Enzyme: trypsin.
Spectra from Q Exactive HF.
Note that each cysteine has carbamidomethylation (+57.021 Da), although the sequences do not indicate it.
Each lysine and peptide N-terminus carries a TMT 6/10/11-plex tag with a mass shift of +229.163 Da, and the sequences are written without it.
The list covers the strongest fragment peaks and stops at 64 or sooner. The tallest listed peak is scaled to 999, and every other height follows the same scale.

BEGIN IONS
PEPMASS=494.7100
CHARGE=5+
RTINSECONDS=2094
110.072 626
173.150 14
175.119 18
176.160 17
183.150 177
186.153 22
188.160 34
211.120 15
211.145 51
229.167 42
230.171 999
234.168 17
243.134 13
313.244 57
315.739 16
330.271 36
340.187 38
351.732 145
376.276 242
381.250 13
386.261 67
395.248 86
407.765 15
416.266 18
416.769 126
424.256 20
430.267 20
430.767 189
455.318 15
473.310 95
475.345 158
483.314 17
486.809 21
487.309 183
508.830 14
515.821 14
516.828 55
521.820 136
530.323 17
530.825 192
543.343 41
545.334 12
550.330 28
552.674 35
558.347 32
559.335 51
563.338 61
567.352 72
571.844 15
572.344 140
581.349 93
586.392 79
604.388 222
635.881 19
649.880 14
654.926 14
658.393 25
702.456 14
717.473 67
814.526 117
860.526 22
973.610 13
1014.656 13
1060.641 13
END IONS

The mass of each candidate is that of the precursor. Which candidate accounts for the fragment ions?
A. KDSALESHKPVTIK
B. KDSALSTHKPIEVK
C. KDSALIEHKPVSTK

B, namely KDSALSTHKPIEVK. Compare the matched b and y ions: 8 for A, 20 for B and 8 for C.

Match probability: 0.99
Peaks accounted for:
m/z 110.072: Imm-H
m/z 183.150: PI-CO internal
m/z 211.145: PI internal
m/z 230.171: intact tag
m/z 243.134: IE internal
m/z 340.187: PIE internal
m/z 351.732: b2++
m/z 376.276: y1+
m/z 395.248: b3++
m/z 407.765: y5++
m/z 430.767: b4++
m/z 455.318: KP internal
m/z 475.345: y2+
m/z 487.309: b5++
m/z 521.820: b6-H2O++
m/z 530.825: b6++
m/z 552.674: b9+++
m/z 572.344: b7-H2O++
m/z 581.349: b7++
m/z 586.392: y6++
m/z 604.388: y3+
m/z 649.880: b8++
m/z 654.926: y7++
m/z 702.456: b2+
m/z 717.473: y4+
m/z 814.526: y5+
m/z 860.526: b4+
m/z 973.610: b5+
m/z 1060.641: b6+